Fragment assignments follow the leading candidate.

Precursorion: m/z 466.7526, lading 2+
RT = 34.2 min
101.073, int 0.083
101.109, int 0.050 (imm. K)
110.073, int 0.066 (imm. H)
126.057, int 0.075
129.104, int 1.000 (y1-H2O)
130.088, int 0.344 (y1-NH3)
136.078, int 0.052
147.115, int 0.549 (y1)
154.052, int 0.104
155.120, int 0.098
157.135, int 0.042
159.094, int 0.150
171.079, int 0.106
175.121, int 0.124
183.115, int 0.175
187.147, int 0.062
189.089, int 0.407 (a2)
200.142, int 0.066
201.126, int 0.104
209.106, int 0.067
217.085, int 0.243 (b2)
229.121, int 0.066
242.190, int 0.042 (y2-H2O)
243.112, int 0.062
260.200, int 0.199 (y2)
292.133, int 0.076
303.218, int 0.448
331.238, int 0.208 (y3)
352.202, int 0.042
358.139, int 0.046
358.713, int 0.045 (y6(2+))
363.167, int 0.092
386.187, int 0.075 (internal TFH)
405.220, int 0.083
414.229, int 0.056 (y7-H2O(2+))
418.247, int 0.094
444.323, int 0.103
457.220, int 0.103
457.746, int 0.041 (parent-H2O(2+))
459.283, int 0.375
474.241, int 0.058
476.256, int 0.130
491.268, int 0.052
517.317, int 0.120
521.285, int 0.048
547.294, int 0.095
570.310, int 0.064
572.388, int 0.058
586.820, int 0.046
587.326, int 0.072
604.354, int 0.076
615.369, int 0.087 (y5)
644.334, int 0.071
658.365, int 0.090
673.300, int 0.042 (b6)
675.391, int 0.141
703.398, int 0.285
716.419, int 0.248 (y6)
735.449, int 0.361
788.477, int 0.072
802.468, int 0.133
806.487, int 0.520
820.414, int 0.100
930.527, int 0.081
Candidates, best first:
1. SETFHALK, 0.98
Chemical formula: C42H65N11O13
Calculated monoisotopic mass: 931.4763 Da
Precursor mass error: +15.3 ppm
Backbone bonds with an ion: 5 of 7
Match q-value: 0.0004
Neutral mass: 931.491 Da
Specificity: one end was not made by the enzyme
Residues the ladder does not order: S1-E2, F4-H5

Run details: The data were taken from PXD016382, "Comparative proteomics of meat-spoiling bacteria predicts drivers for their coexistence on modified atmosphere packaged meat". The sample was digested using trypsin. Instrument used: Q Exactive HF-X. Fragmentation used: HCD.